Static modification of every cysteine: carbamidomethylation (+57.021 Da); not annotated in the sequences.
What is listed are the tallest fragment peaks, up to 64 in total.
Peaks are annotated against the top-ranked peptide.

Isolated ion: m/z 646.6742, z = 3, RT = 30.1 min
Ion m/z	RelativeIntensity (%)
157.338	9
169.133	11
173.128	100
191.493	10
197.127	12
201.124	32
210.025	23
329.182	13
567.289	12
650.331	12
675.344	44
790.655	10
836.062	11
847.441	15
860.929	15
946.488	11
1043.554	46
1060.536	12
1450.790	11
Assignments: y5 at 675.34, y7 at 847.44, y8 at 946.49, y9 at 1043.55, b2 at 201.12, b3 at 329.18, y15-NH3^2+ at 860.93, a2 at 173.13, PV-CO internal at 169.13, PV internal at 197.13
Rank 1: SLQLTNTHPVATPVNW(diox)K
Reliability: speculative

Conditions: Sample details: organism: Plasmodium falciparum. Digested with trypsin. Fragmentation was done with HCD.